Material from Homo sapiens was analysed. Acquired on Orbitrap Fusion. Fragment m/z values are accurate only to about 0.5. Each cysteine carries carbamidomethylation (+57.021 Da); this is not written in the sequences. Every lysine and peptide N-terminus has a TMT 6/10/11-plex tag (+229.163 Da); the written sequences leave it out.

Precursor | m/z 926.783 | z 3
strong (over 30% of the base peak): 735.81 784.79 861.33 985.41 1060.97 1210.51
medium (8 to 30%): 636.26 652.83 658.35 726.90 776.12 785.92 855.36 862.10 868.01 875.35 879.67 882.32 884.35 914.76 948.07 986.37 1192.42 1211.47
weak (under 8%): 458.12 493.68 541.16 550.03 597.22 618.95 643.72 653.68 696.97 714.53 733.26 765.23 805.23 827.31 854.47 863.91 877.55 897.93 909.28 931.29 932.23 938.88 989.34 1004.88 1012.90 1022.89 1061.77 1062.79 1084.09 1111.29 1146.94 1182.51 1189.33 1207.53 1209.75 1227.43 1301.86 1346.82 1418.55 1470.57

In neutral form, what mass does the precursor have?
The calculation (m/z − 1.00728) × 3 returns 2777.327 Da.

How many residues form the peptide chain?
23 residues in total.

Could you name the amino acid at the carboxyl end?
Lysine, K.

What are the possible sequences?
GQAATPETPQPS(ph)PPGGSGSEPYK
Conf.: 0.85
Competing matches: GQAATPETPQPSPPGGSGS(ph)EPYK, probability 0.10

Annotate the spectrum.
458.12 a3 | 636.26 y3 | 652.83 y11(2+) | 658.35 b5 | 735.81 y13-H3PO4(2+) | 784.79 y13(2+) | 884.35 b7 | 914.76 b18-H3PO4(2+) | 938.88 y16-H2O(2+) | 948.07 y16(2+) | 985.41 b8 | 986.37 b8 13C | 1022.89 b20-H3PO4(2+) | 1060.97 y18(2+) | 1146.94 y20(2+) | 1207.53 y10 | 1210.51 b10 | 1211.47 b10 13C | 1470.57 y13-H3PO4

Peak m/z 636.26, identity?
For m/z 636.26, the assignment is y3: the last 3 residues (PYK), charge 1+.